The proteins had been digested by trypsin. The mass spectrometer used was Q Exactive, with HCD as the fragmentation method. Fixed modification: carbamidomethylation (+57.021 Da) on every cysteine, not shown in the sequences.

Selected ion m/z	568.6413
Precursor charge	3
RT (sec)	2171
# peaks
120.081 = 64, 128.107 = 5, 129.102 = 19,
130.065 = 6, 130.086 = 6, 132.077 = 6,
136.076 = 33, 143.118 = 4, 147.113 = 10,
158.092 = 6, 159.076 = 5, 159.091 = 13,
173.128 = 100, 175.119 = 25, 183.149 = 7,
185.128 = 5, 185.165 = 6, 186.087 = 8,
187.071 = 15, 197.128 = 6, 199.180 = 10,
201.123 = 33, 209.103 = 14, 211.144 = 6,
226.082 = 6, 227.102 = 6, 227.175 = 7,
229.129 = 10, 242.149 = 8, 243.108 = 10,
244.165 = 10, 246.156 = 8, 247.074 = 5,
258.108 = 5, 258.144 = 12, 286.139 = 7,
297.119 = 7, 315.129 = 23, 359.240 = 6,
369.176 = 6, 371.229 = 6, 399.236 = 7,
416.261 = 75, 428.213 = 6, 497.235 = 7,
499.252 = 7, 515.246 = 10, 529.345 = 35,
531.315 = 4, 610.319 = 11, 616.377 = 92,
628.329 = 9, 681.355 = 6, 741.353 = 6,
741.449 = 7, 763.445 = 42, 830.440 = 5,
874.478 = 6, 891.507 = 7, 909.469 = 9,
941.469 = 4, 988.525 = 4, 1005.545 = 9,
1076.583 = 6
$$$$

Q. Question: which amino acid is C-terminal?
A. R, arginine.

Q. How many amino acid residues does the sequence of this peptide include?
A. It has 16 residues.

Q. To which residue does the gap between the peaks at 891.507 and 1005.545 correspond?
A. Delta = 114.038; match: asparagine (N) (residue mass 114.043).

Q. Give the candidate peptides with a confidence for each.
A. TVGEQLANQFSIGLAR (confidence 99%)

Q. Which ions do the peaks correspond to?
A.
imm. F	120.081
y1-17	158.092
GE-28 internal	159.076
a2	173.128
y1	175.119
LA internal	185.128
AN internal	186.087
GE internal	187.071
b2	201.123
y2-17	229.129
QL internal	242.149
NQ internal	243.108
y2	246.156
EQ internal	258.108
b3	258.144
VGE internal	286.139
GEQ-18 internal	297.119
GEQ internal	315.129
y3	359.240
b4-18	369.176
SIGL internal	371.229
y4-17	399.236
y4	416.261
GEQL internal	428.213
b5-18	497.235
b5	515.246
y5	529.345
b6-18	610.319
y6	616.377
b6	628.329
b7-18	681.355
y7	763.445
y8-17	874.478
y8	891.507
b9	941.469
y9-17	988.525
y9	1005.545
y10	1076.583

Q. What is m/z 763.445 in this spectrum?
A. Ion y7 is the peak at m/z 763.445: the last 7 residues (FSIGLAR), charge 1+.

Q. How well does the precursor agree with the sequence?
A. A theoretical m/z of 568.6407 puts the error at +1.1 ppm.

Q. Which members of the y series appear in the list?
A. y1, y2, y3, y4, y5, y6, y7, y8, y9 and y10.

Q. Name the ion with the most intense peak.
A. Ion: a2. m/z: 173.128. Corresponds to the first 2 residues (TV), charge 1+, minus CO.